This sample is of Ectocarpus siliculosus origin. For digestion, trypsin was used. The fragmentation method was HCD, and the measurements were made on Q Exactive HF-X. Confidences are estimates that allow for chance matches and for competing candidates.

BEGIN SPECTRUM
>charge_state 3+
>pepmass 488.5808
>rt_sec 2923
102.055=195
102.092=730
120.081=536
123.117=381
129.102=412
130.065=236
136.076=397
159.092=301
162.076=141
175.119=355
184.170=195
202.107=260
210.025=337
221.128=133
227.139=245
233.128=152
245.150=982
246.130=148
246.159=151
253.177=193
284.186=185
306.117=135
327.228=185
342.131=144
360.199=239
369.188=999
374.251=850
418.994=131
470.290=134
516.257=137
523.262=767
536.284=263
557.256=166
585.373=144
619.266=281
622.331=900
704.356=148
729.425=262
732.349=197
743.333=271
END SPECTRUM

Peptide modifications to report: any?
None to report.

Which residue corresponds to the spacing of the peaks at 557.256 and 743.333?
It works out to 186.077, which fits tryptophan (W) (residue mass 186.079).

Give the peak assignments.
175.12	y1
246.16	y2
360.20	y3
523.26	y4
622.33	y5
557.26	b5
743.33	b6
342.13	int. PED
102.06	imm E
136.08	imm Y
159.09	imm W

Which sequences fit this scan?
KSPEDWVVYNAR
Match confidence: 99%

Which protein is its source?
Phosphoinositide phospholipase C (Esi_0000_0133, D8LB04), residues 15 to 26.

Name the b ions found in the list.
b5 and b6.

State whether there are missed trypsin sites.
1 (after K1).